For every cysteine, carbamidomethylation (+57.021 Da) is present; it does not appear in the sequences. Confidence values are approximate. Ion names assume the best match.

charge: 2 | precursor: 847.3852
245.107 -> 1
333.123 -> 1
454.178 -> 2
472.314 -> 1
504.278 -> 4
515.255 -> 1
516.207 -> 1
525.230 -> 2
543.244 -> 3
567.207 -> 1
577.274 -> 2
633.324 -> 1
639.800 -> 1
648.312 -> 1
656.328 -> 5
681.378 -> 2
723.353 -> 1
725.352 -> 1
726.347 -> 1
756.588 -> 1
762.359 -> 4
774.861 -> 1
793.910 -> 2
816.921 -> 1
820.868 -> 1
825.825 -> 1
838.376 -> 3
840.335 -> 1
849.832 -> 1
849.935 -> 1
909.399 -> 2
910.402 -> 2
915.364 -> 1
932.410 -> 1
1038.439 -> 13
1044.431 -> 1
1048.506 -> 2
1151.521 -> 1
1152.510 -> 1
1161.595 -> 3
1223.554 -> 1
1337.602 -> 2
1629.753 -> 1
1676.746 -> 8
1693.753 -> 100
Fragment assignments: y3 (504.278), b5-H2O (525.230), b5 (543.244), y4 (633.324), b6 (656.328), y11++ (725.352), y5 (762.359), precursor-H2O++ (838.376), y6 (909.399), y6 isotope (910.402), b8-NH3 (915.364), b8 (932.410), y7 (1038.439), b9-NH3 (1044.431), y8 (1151.521), precursor (1693.753)
Sequence: EDINAIEM(ox)EEDK(hib)R (very likely)
Error: +2.7 ppm
Explained intensity: 75%
Bonds covered: 7 of 12
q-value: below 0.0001
Source protein: RNA-binding protein 25 (Rbm25, B2RY56)
Position in protein: 261-273
Organism: Mus musculus
Order not shown by the fragments: E1-D2, I3-A5, D11-R13

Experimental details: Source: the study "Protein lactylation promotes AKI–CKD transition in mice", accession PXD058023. Sample from Mus musculus. Sample details: material: kidney. enzyme=trypsin. Data acquired on timsTOF Pro. Where isotope peaks gave a fragment's charge, it was converted to its singly charged m/z.